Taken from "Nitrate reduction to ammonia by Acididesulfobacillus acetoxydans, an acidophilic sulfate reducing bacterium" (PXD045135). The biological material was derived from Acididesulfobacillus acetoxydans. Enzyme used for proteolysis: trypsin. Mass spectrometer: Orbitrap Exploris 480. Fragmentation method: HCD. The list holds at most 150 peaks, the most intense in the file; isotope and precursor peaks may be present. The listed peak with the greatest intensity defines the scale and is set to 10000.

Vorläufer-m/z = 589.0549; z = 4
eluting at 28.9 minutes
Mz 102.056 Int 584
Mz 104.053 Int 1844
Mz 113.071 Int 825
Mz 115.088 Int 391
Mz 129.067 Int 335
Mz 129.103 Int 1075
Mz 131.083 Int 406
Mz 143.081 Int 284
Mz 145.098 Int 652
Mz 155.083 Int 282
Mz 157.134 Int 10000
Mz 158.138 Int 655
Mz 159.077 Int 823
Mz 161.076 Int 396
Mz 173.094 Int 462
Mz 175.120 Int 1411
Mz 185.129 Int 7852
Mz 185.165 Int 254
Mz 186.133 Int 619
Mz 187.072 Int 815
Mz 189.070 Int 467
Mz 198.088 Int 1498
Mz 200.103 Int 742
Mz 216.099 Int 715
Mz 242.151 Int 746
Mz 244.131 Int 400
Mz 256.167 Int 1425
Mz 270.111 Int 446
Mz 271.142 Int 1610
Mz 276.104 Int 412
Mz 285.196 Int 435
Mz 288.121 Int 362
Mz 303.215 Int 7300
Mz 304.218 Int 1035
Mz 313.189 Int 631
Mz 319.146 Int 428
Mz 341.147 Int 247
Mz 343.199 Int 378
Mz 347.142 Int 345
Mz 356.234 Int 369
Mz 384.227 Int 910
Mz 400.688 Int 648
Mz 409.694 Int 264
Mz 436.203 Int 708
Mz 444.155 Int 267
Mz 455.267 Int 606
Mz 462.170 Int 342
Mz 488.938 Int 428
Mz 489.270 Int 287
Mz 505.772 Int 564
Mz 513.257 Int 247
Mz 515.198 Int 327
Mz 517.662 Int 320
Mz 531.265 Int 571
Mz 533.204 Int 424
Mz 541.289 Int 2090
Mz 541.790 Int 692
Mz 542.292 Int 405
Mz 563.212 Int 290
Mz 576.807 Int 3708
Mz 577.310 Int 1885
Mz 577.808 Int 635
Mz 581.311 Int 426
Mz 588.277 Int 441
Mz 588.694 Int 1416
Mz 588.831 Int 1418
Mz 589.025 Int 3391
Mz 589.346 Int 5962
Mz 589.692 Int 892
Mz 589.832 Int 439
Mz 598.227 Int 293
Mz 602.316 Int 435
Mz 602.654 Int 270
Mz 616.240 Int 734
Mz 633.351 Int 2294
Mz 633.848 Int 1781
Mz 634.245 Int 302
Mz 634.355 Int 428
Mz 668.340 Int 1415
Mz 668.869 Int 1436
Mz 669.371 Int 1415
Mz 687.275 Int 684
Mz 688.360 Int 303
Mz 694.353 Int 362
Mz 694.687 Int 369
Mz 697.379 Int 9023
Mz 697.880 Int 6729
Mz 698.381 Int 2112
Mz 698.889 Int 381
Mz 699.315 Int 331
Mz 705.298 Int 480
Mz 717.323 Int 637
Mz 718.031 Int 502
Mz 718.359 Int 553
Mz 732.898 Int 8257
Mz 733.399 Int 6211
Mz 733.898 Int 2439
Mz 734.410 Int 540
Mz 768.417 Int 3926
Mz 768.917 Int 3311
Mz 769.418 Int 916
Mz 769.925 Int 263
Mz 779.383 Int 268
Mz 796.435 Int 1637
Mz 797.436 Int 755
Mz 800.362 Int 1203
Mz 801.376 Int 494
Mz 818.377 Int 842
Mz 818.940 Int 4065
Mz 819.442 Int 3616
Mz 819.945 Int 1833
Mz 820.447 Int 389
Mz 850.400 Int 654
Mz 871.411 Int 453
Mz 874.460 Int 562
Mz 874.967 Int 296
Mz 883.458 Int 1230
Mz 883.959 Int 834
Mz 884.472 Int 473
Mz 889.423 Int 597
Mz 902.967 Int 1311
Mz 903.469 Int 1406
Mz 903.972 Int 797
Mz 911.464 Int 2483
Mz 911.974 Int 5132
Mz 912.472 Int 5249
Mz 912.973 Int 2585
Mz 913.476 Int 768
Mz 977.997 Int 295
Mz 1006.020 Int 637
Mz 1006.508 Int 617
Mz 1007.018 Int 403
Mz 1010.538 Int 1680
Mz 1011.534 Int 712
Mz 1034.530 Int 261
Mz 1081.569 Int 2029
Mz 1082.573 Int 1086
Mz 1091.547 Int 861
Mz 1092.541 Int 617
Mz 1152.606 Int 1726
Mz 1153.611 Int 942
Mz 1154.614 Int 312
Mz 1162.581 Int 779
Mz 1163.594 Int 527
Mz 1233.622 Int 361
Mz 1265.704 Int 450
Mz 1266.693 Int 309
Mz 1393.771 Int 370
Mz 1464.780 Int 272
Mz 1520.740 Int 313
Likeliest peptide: ALASGMGETAAGALAAVDKSYDKR - 99%
Mods: none
Calculated monoisotopic mass: 2352.1744 Da
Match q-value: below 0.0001
Precursor neutral mass: 2352.190 Da
Peaks accounted for:
| m/z | ion |
|---|---|
| 102.06 | immonium E |
| 104.05 | immonium M |
| 115.09 | int(AA-CO) |
| 129.07 | int(AG) |
| 131.08 | int(AS-CO) |
| 143.08 | int(AA) |
| 145.10 | int(TA-CO) |
| 155.08 | int(TA-H2O) |
| 157.13 | a2 |
| 158.14 | a2 isotope |
| 159.08 | int(AS) |
| 161.08 | int(GM-CO) |
| 173.09 | int(TA) |
| 175.12 | y1 |
| 185.13 | b2 |
| 186.13 | b2 isotope |
| 187.07 | int(GE) |
| 189.07 | int(GM) |
| 198.09 | int(ASG-H2O) |
| 200.10 | int(AAG) |
| 216.10 | int(ASG) |
| 242.15 | int(GAL) |
| 244.13 | int(DK) |
| 256.17 | b3 |
| 270.11 | int(GET-H2O) |
| 271.14 | int(AAGA) |
| 276.10 | int(SGM) |
| 288.12 | int(GET) |
| 303.22 | y2 |
| 304.22 | y2 isotope |
| 313.19 | int(AGAL) |
| 343.20 | b4 |
| 347.14 | int(ASGM) |
| 488.94 | y14 3+ |
| 489.27 | y14 3+ isotope |
| 505.77 | y8 2+ |
| 513.26 | b6-H2O |
| 531.27 | b6 |
| 541.29 | y9 2+ |
| 541.79 | y9 2+ isotope |
| 542.29 | y9 2+ 2nd isotope |
| 576.81 | y10 2+ |
| 577.31 | y10 2+ isotope |
| 577.81 | y10 2+ 2nd isotope |
| 581.31 | y4 |
| 633.35 | y11 2+ |
| 633.85 | y11 2+ isotope |
| 634.36 | y11 2+ 2nd isotope |
| 668.34 | y5 |
| 668.87 | y12 2+ |
| 669.37 | y12 2+ isotope |
| 697.38 | y13 2+ |
| 697.88 | y13 2+ isotope |
| 698.38 | y13 2+ 2nd isotope |
| 698.89 | y13 2+ 3rd isotope |
| 699.32 | b8-H2O |
| 717.32 | b8 |
| 732.90 | y14 2+ |
| 733.40 | y14 2+ isotope |
| 733.90 | y14 2+ 2nd isotope |
| 768.42 | y15 2+ |
| 768.92 | y15 2+ isotope |
| 769.42 | y15 2+ 2nd isotope |
| 769.93 | y15 2+ 3rd isotope |
| 796.44 | y6 |
| 797.44 | y6 isotope |
| 800.36 | b9-H2O |
| 818.38 | b9 |
| 818.94 | y16 2+ |
| 819.44 | y16 2+ isotope |
| 819.95 | y16 2+ 2nd isotope |
| 820.45 | y16 2+ 3rd isotope |
| 871.41 | b10-H2O |
| 874.46 | y17-H2O 2+ |
| 874.97 | y17-H2O 2+ isotope |
| 883.46 | y17 2+ |
| 883.96 | y17 2+ isotope |
| 902.97 | y18-H2O 2+ |
| 903.47 | y18-H2O 2+ isotope |
| 903.97 | y18-H2O 2+ 2nd isotope |
| 911.46 | y7 |
| 911.97 | y18 2+ |
| 912.47 | y18 2+ isotope |
| 912.97 | y18 2+ 2nd isotope |
| 913.48 | y18 2+ 3rd isotope |
| 1010.54 | y8 |
| 1011.53 | y8 isotope |
| 1081.57 | y9 |
| 1082.57 | y9 isotope |
| 1152.61 | y10 |
| 1153.61 | y10 isotope |
| 1154.61 | y10 2nd isotope |
| 1265.70 | y11 |
| 1464.78 | y14 |